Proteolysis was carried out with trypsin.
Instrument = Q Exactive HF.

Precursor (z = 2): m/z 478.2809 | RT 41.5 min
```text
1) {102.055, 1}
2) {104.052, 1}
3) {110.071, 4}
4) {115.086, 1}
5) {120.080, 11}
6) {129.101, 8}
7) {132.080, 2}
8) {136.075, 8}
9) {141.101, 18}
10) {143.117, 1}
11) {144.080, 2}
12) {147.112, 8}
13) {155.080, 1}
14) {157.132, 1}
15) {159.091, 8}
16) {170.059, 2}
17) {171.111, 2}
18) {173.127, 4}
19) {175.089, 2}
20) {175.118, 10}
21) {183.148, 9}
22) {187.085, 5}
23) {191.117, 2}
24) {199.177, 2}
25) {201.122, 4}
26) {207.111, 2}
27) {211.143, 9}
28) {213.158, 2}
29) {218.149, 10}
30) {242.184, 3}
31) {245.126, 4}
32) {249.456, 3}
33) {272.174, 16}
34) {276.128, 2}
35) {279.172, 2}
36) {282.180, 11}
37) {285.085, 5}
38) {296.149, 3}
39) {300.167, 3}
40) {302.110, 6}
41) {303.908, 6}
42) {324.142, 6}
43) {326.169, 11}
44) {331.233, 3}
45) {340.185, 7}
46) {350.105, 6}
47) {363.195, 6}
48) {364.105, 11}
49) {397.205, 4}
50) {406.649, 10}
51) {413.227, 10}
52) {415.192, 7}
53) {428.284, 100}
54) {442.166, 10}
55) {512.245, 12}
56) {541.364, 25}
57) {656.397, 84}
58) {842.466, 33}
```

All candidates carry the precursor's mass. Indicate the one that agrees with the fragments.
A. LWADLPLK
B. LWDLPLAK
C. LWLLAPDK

LWDLPLAK, labeled B.

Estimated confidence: confident, 99%
Peaks accounted for:
m/z 428.28: y4
m/z 656.40: y6
m/z 842.47: y7
m/z 541.36: y5
m/z 272.17: a2
m/z 512.25: WDLP internal
m/z 282.18: PLA internal
m/z 326.17: DLP internal
m/z 218.15: y2
m/z 413.23: y7-NH3++
m/z 211.14: LP internal
m/z 183.15: LP-CO internal
m/z 129.10: y1-H2O
m/z 159.09: imm(W)
m/z 147.11: y1
m/z 415.19: b3
m/z 302.11: WD internal
m/z 201.12: y2-NH3
m/z 331.23: y3
m/z 300.17: b2